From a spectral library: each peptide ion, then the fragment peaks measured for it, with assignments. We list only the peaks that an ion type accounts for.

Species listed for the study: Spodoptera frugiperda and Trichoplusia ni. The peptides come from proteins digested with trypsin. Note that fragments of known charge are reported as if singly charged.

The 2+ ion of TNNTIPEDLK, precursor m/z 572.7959
m/z=129.103, rel_int=4, ann=y1-H2O
m/z=147.112, rel_int=4, ann=y1
m/z=188.103, rel_int=4, ann=a2
m/z=198.087, rel_int=4, ann=b2-H2O
m/z=199.071, rel_int=5, ann=b2-NH3
m/z=216.098, rel_int=23, ann=b2
m/z=229.094, rel_int=2, ann=NN internal
m/z=260.197, rel_int=12, ann=y2
m/z=312.130, rel_int=3, ann=b3-H2O
m/z=313.115, rel_int=4, ann=b3-NH3
m/z=330.139, rel_int=5, ann=b3
m/z=342.129, rel_int=15, ann=PED internal
m/z=375.224, rel_int=7, ann=y3
m/z=413.178, rel_int=7, ann=b4-H2O
m/z=414.164, rel_int=4, ann=b4-NH3
m/z=431.189, rel_int=7, ann=b4
m/z=455.216, rel_int=9, ann=IPED internal
m/z=504.267, rel_int=2, ann=y4
m/z=526.264, rel_int=3, ann=b5-H2O
m/z=583.314, rel_int=4, ann=y5-H2O
m/z=601.320, rel_int=100, ann=y5
m/z=714.405, rel_int=21, ann=y6
m/z=815.450, rel_int=16, ann=y7
m/z=929.493, rel_int=22, ann=y8
Reliability: secure

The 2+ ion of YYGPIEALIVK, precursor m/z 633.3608
m/z=136.076, rel_int=84, ann=imm(Y)
m/z=147.113, rel_int=8, ann=y1
m/z=155.081, rel_int=5, ann=GP internal
m/z=268.168, rel_int=5, ann=GPI internal
m/z=299.139, rel_int=82, ann=a2
m/z=327.134, rel_int=10, ann=b2
m/z=441.786, rel_int=17, ann=y8++
m/z=543.393, rel_int=6, ann=y5
m/z=637.395, rel_int=5, ann=PIEALI internal
m/z=672.430, rel_int=17, ann=y6
m/z=785.514, rel_int=8, ann=y7
m/z=882.568, rel_int=13, ann=y8
m/z=939.585, rel_int=100, ann=y9
m/z=1102.656, rel_int=6, ann=y10
Reliability: secure